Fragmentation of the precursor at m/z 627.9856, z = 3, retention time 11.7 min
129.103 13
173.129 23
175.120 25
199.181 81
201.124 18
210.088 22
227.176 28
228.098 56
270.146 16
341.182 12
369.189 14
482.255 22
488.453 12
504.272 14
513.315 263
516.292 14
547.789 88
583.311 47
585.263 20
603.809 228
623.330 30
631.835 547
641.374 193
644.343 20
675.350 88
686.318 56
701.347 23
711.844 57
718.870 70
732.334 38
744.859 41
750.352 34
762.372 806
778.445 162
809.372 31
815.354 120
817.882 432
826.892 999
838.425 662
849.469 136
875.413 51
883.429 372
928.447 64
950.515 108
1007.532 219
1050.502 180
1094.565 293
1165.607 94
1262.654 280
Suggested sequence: ASSLSSSPASGTAHQPLQR
Confidence: 99%
PTMs: none
Intensity explained: 50%
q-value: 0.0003
Annotation:
mz,ion
173.129,SL-CO internal
175.120,y1
201.124,SL internal
228.098,b3-H2O
341.182,b4-H2O
504.272,y9(2+)
513.315,y4
547.789,y10(2+)
583.311,y11(2+)
623.330,y12-NH3(2+)
631.835,y12(2+)
641.374,y5
675.350,y13(2+)
718.870,y14(2+)
762.372,y15(2+)
778.445,y6
849.469,y7
875.413,b10
950.515,y8
1007.532,y9
1094.565,y10
1165.607,y11
1262.654,y12

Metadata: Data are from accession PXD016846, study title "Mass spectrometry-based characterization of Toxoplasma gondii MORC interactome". Organisms in this study: Toxoplasma gondii RH and Toxoplasma gondii PRU. Recorded for this sample: genotype: HA-Flag-tagged MORC, ku80 knockout; material: parasite cell extract, affinity purified eluate gel band; treatment: anti-FLAG pull-down of MORC. Peptides were generated by digestion with trypsin.